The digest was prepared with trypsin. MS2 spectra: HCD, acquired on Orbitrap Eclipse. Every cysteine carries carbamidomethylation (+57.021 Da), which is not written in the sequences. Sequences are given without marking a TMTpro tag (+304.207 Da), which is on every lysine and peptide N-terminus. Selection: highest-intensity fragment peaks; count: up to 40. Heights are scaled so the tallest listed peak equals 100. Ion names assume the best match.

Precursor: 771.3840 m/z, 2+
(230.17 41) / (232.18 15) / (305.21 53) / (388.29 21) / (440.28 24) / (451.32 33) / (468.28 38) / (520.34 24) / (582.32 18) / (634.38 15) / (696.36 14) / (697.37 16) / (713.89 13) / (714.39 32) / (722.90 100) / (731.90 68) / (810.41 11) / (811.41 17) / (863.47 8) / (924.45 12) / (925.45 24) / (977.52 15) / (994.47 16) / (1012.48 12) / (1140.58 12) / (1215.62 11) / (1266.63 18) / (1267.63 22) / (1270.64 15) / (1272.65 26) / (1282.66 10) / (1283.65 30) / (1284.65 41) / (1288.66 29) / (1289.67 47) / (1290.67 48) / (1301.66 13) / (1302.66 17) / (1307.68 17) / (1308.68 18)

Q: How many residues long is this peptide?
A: The peptide has 7 residues.

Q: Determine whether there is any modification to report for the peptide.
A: Yes, it has phosphorylation on S6.

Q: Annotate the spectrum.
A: intact tag (305.21), a1 (440.28), y1 (451.32), b1 (468.28), y2-H3PO4 (520.34), b2 (582.32), y3-H3PO4 (634.38), b3 (696.36), b4 (810.41), b5 (924.45)

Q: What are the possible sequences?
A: YNNNNS[+79.9663]K
Estimated confidence: very high, 99%
Other candidates: nothing close